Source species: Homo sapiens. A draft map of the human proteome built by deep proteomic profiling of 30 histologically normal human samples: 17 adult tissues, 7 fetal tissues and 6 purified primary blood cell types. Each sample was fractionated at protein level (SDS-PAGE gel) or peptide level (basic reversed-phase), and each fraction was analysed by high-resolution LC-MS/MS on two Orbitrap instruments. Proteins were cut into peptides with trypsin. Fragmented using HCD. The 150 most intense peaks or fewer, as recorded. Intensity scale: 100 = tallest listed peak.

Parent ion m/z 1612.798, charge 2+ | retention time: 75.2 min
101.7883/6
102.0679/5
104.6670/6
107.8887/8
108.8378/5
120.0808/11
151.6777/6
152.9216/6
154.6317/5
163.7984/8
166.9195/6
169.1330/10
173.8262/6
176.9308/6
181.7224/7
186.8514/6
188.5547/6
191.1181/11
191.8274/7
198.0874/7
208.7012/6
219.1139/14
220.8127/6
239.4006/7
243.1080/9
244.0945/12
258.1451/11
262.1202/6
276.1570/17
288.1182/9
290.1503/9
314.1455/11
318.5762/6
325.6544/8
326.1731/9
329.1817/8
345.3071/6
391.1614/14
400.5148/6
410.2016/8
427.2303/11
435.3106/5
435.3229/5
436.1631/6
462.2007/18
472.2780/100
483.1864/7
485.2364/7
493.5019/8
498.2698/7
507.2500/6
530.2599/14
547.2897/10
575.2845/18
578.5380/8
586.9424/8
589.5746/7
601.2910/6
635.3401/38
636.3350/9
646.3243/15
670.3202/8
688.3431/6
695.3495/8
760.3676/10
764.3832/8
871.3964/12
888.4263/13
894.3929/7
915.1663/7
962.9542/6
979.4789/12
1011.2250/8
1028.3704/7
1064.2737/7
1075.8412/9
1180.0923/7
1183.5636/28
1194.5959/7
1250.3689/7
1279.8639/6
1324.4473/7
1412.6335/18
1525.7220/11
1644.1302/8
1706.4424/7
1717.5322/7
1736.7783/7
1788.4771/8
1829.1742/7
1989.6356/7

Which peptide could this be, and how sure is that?
AFAGDIANQLATDAVQILGGN(deam)GFNTEYPVEK (99%)

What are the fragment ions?
imm(F) 120.0808; a2 191.1181; b2 219.1139; internal NQ 243.1080; internal AGD 244.0945; y2-18 258.1451; internal FN 262.1202; y2 276.1570; internal ATD 288.1182; b3 290.1503; internal ANQ 314.1455; internal PVE 326.1731; internal FAGD 391.1614; internal IANQ 427.2303; b5 462.2007; y4 472.2780; a6 547.2897; b6 575.2845; y5 635.3401; b7 646.3243; b8 760.3676; y6 764.3832; b9-17 871.3964; b9 888.4263; y8 979.4789; y10 1183.5636; y13 1412.6335; y14 1525.7220

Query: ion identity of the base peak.
m/z 472.2780 corresponds to y4, i.e. the last 4 residues (PVEK), charge 1+.

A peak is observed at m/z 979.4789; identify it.
You are looking at y8 at m/z 979.4789, which corresponds to the last 8 residues (NTEYPVEK), charge 1+.